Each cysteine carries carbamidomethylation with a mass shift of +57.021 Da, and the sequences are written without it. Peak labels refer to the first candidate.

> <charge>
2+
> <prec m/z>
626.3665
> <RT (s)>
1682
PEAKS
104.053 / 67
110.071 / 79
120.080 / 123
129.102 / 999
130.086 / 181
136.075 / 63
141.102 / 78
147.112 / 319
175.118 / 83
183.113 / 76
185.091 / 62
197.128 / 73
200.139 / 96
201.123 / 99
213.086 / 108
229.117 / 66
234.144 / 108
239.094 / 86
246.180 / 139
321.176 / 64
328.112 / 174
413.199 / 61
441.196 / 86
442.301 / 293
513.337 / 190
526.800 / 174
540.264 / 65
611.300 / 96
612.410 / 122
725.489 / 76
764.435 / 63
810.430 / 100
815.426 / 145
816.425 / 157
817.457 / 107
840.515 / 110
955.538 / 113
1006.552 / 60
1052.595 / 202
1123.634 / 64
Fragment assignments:
* 147.112 = y1 +K
* 246.180 = y2 +V
* 442.301 = y4 +PV
* 513.337 = y5 +A
* 612.410 = y6 +V
* 725.489 = y7 +L
* 840.515 = y8 +D
* 955.538 = y9 +D
* 1052.595 = y10 +P
* 526.800 = y10^2+
* 1123.634 = y11 +A
* 200.139 = b2 +KA
* 810.430 = b8
* 1006.552 = b10 +PV
* 129.102 = y1-H2O
* 130.086 = y1-NH3
* 183.113 = b2-NH3
* 185.091 = int PD-CO
* 197.128 = int PV
* 201.123 = int DL-CO
* 213.086 = int PD
* 229.117 = int DL
* 328.112 = int PDD
* 441.196 = int PDDL
* 540.264 = int PDDLV
* 611.300 = int PDDLVA
Leading candidate: KAPDDLVAPVVK
Confidence in the match: 99%
Not ruled out: none found
Mass error: -4.0 ppm
Protein: U4/U6 small nuclear ribonucleoprotein Prp4 (PRPF4, O43172)
Organism: Homo sapiens
Measured neutral mass: 1250.718 Da
Order taken from the database: P9-V10

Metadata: Taxon: Homo sapiens. The sample: run type: fraction series; strain: HCCLM3; material: cells; health: hepatocellular carcinoma; method: Q Exactive, data-dependent LC-MS/MS. MS/MS fragmentation: HCD.